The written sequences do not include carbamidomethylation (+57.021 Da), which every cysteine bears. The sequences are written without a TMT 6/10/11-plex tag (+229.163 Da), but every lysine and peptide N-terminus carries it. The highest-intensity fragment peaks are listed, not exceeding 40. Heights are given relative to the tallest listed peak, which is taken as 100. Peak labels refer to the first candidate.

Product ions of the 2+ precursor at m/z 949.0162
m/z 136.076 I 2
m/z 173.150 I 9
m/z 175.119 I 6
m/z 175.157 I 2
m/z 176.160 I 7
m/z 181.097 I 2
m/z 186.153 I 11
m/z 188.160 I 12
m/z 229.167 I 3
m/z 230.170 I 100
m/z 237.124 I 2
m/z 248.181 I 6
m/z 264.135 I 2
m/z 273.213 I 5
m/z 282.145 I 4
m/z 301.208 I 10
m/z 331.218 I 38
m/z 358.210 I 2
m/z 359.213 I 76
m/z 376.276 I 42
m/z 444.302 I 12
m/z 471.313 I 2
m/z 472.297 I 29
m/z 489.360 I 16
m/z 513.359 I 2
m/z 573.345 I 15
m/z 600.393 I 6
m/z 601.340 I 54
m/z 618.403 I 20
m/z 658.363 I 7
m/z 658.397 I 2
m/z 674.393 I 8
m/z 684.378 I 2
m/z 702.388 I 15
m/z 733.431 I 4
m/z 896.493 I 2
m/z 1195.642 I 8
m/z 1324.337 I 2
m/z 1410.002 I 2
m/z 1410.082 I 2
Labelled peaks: Y immonium at 136.076, whole tag at 230.170, a1 at 331.218, b1 at 359.213, y1 at 376.276, a2 at 444.302, b2 at 472.297, y2 at 489.360, a3 at 573.345, y3-H2O at 600.393, b3 at 601.340, y3 at 618.403, a4 at 674.393, b4-H2O at 684.378, b4 at 702.388, y4 at 733.431, y5 at 896.493, y8 at 1195.642
Ranking:
#1 ELETPTTYDEIK - 0.99
Mods: only the fixed ones
Chemical formula: C79[13C]8H139N15[15N]2O29
Bond coverage: 9 of 11
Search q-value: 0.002
Protein match: Glyceraldehyde 3-phosphate dehydrogenase NAD(P) binding domain-containing protein (EMIHUDRAFT_421124, R1F431)
Residues: 242-253
Precursor neutral mass: 1896.018 Da
Specificity: one end was not made by the enzyme
Residues whose order the peaks leave open: P5-T7

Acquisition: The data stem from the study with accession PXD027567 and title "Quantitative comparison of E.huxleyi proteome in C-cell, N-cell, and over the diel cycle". The sample material stems from Emiliania huxleyi. Proteins were digested with trypsin. The instrument in this experiment was Q Exactive HF; ions were fragmented by HCD.